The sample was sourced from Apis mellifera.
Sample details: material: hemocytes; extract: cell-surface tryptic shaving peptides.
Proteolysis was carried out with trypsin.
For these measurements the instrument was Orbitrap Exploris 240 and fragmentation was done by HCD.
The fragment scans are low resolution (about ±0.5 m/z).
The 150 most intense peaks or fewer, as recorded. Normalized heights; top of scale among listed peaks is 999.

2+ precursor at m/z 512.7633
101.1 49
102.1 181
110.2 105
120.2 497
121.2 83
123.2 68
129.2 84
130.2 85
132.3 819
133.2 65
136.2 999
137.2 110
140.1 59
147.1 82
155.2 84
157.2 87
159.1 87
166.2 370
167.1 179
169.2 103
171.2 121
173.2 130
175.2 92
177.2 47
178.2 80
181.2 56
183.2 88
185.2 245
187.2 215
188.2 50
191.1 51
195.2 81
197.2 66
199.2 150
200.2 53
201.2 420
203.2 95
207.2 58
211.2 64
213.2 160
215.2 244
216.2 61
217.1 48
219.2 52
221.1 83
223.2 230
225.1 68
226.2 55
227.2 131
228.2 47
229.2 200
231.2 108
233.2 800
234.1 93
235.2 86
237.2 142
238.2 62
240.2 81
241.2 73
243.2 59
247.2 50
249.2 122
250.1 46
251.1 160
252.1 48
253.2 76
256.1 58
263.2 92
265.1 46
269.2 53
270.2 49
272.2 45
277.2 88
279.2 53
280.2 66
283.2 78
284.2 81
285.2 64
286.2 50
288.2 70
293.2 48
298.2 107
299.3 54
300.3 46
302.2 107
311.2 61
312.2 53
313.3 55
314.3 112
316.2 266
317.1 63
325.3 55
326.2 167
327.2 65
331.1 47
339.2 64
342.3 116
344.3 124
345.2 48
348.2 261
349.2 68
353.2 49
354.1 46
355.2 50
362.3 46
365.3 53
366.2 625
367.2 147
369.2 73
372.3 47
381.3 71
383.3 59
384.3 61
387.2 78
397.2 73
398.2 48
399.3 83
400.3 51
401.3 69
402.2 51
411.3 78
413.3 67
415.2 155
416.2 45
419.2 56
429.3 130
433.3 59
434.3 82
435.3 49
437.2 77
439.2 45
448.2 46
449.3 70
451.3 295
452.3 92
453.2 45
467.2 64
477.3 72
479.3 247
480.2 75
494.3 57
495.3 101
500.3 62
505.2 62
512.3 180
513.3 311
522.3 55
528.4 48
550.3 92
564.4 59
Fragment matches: 132.3 = y1+, 215.2 = y2-H2O+, 223.2 = a2+, 233.2 = y2+, 251.1 = b2+, 344.3 = y3-H2O+, 348.2 = b3-H2O+, 362.3 = y3+, 366.2 = b3+, 367.2 = b3+ M+1, 433.3 = y4+, 479.3 = b4+, 480.2 = b4+ M+1
Possible peptides:
* YSDIIAETL | high
Calculated monoisotopic mass: 1023.5124 Da
Precursor mass error: -0.4 ppm
Bonds covered: 7 of 8
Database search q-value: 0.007
Taxon: Apis mellifera
Precursor neutral mass: 1023.512 Da
Residues the ladder does not order: Y1-S2